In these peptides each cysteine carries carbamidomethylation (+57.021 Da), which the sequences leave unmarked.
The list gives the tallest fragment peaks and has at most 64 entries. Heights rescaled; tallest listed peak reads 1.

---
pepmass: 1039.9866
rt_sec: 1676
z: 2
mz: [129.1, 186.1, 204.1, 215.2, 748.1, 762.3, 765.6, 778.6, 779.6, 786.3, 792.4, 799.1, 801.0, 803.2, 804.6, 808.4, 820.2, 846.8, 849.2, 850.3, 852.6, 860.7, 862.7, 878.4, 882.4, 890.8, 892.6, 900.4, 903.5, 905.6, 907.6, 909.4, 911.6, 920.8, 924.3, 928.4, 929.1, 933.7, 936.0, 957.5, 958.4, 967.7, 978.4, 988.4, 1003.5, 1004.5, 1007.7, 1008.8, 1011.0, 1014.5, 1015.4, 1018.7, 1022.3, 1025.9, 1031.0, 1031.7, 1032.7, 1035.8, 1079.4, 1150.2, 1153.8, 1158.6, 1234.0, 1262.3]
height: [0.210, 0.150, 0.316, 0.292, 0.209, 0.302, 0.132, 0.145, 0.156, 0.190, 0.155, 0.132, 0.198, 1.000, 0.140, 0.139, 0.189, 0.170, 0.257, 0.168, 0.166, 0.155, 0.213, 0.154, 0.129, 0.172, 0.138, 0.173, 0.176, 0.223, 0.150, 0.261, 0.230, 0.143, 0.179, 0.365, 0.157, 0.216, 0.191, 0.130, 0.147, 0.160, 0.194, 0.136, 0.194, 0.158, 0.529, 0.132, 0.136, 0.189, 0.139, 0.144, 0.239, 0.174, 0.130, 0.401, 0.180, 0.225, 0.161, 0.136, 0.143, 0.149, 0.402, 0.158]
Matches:
1) HSPTEDDESAKAEADVHLK (prob. 90%)
Chemical formula: C86H135N25O35
Precursor error: +1.6 ppm
Explained intensity: 6%
Cleavages seen: 2 of 18
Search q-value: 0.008
From protein: Microtubule-associated protein 1B (Map1b, P14873)
Protein positions: 966-984
Taxon: Mus musculus
Measured neutral mass: 2077.959 Da
Marked peaks:
129.1 → y1-H2O
882.4 → y8
928.4 → y17^2+
1031.0 → parent-H2O^2+

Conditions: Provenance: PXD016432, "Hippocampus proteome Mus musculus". Source organism: Mus musculus. The protease here was trypsin. Run on Orbitrap Fusion ETD, fragmented with HCD. MS2 resolution: low (0.5 m/z tolerance).